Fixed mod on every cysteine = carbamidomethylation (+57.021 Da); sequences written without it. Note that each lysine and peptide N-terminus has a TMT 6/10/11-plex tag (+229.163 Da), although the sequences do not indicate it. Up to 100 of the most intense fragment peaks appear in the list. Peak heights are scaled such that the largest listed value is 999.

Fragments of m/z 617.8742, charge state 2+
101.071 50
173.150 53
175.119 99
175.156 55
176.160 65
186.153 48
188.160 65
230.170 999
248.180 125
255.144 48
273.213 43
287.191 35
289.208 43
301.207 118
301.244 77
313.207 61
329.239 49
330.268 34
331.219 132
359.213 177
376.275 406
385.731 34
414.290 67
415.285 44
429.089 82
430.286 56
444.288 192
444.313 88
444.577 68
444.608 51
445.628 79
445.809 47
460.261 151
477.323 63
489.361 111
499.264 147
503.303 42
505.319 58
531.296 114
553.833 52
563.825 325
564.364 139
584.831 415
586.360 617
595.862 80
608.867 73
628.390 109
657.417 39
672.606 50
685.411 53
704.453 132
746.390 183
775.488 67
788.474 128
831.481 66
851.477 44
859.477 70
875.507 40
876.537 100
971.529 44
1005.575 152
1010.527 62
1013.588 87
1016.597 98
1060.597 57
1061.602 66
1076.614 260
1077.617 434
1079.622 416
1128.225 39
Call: ETASQLK
Probability correct: 0.95
Close rivals: -
PTMs: only the fixed ones | Chemical formula: C48[13C]8H97N11[15N]2O17 | Calculated mass: 1233.7334 Da | Precursor error: +0.3 ppm | Explained intensity: 33% | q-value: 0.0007 | Protein: Lysosome membrane protein 2 (Scarb2, P27615) | Position in protein: 420-426 | Protein's organism: Rattus norvegicus | Observed mass: 1233.734 Da | Order not fixed by the main ion series: S4-Q5
Explained peaks: 376.28 [y1] | 489.36 [y2] | 704.45 [y4] | 775.49 [y5] | 876.54 [y6] | 359.21 [b1] | 460.26 [b2] | 531.30 [b3] | 746.39 [b5] | 859.48 [b6] | 331.22 [a1] | 503.30 [a3] | 831.48 [a6] | 608.87 [parent-H2O²⁺] | 101.07 [Q immonium] | 230.17 [tag ion]

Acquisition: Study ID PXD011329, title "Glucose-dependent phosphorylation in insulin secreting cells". The sample originates from Rattus norvegicus. The sample: strain: INS-1E; material: cell lysate; medium: Krebs-Ringer bicarbonate HEPES buffer; multiplexed conditions: high glucose 16.7 mM and low glucose 2.5 mM at 5, 30 and 60 min. The peptides come from proteins digested with trypsin. Source instrument: LTQ Orbitrap Elite.